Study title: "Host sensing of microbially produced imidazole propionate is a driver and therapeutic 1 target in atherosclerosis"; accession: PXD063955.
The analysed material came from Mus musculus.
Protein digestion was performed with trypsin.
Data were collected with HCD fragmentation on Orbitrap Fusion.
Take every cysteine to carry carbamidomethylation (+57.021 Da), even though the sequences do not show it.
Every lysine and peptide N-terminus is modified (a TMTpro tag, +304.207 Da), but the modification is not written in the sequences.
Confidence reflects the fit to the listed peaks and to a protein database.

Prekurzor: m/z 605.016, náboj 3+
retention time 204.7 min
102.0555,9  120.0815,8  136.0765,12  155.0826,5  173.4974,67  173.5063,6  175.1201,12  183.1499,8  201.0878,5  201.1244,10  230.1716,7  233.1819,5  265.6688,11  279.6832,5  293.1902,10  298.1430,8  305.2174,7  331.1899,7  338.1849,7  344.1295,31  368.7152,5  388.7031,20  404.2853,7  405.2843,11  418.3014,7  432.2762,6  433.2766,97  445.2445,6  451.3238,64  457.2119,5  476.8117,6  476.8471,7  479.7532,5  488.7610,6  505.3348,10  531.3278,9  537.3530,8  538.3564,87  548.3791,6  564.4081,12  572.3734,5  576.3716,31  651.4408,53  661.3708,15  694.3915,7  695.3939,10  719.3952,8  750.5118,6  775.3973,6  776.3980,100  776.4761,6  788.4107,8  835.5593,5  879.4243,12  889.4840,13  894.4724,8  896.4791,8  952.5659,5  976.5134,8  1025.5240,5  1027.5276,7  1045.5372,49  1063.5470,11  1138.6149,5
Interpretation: QPMDLSSVISK
Probability correct: 99%
Calculated monoisotopic mass: 1812.0312 Da
Explained intensity: 56%
Bonds covered: 9 of 10
Protein's organism: Mus musculus
Neutral mass: 1812.026 Da
Order not fixed by the main ion series: P2-M3
Assignments:
102.0555,9[?]  120.0815,8[?]  136.0765,12[?]  155.0826,5[?]  173.4974,67[?]  173.5063,6[?]  175.1201,12[?]  183.1499,8[?]  201.0878,5[?]  201.1244,10[internal LS]  230.1716,7[?]  233.1819,5[?]  265.6688,11[?]  279.6832,5[?]  293.1902,10[?]  298.1430,8[?]  305.2174,7[cleaved tag]  331.1899,7[?]  338.1849,7[?]  344.1295,31[internal PMD]  368.7152,5[?]  388.7031,20[?]  404.2853,7[?]  405.2843,11[a1]  418.3014,7[?]  432.2762,6[?]  433.2766,97[b1]  445.2445,6[?]  451.3238,64[y1]  457.2119,5[internal PMDL]  476.8117,6[?]  476.8471,7[?]  479.7532,5[?]  488.7610,6[?]  505.3348,10[?]  531.3278,9[?]  537.3530,8[?]  538.3564,87[y2]  548.3791,6[?]  564.4081,12[?]  572.3734,5[?]  576.3716,31[?]  651.4408,53[y3]  661.3708,15[b3]  694.3915,7[?]  695.3939,10[?]  719.3952,8[?]  750.5118,6[y4]  775.3973,6[?]  776.3980,100[b4]  776.4761,6[?]  788.4107,8[?]  835.5593,5[?]  879.4243,12[?]  889.4840,13[b5]  894.4724,8[?]  896.4791,8[?]  952.5659,5[?]  976.5134,8[b6]  1025.5240,5[?]  1027.5276,7[?]  1045.5372,49[b7-H2O]  1063.5470,11[b7]  1138.6149,5[?]
Further peaks fit a co-eluting peptide: VTAPLEAEYSGLVR (3+, m/z 603.67): y1 175.12, b2 505.33, y5 531.33, b3 576.37, y6 694.39, y8 894.47